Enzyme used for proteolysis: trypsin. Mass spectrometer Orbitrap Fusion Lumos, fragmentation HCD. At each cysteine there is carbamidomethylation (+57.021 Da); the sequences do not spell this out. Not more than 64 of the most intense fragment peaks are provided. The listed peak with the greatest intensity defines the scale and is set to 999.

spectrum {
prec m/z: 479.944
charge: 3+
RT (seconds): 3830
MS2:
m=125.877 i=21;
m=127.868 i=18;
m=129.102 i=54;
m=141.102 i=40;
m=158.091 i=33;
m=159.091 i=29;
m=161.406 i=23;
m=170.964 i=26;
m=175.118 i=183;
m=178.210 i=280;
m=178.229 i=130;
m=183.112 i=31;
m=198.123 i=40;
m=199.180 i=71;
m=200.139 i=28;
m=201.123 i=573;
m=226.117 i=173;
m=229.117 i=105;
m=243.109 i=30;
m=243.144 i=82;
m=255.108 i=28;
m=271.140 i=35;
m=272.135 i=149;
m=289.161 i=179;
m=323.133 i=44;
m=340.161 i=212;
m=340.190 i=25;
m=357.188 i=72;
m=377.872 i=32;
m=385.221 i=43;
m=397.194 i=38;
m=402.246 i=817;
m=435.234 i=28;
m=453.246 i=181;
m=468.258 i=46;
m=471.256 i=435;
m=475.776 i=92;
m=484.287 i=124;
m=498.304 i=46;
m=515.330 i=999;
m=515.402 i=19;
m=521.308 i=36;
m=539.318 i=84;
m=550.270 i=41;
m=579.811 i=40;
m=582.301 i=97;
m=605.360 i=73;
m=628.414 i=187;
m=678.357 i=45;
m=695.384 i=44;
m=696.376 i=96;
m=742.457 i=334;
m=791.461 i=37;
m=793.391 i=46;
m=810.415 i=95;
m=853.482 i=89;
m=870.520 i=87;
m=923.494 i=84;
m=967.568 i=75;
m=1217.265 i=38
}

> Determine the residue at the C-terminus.
Arginine, i.e. R.

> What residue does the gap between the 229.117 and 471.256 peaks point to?
A gap of 242.139 fits lysine (K) with a diglycine remnant of ubiquitin, residue mass 242.138.

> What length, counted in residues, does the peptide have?
A total of 11 residues.

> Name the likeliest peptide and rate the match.
DLK[GG]PQNLLINR - secure, 99%

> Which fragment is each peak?
y1 175.118, y2 289.161, y3 402.246, y4 515.330, y5 628.414, y6 742.457, y7 870.520, y8 967.568, y8++ 484.287, y9++ 605.360, b2 229.117, b3 471.256, b6 810.415, b7 923.494, y1-NH3 158.091, y2-NH3 272.135, y3-NH3 385.221, y4-NH3 498.304, y7-NH3 853.482, y8-NH3++ 475.776, b3-H2O 453.246, b5-H2O 678.357, b6-NH3 793.391, b6-NH3++ 397.194, a2 201.123, PQ-CO internal 198.123, PQ internal 226.117, QN internal 243.109, PQN internal 340.161, K[GG]PQ internal 468.258, K[GG]PQN internal 582.301

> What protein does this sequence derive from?
Cyclin-dependent kinase 5 (CDK5, Q00535), residues 126 to 136.

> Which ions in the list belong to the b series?
b2, b3, b6 and b7.

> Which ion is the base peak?
m/z 515.330: y4, the last 4 residues (LINR), charge 1+.

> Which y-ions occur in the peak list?
y1, y2, y3, y4, y5, y6, y7, y8 and y9.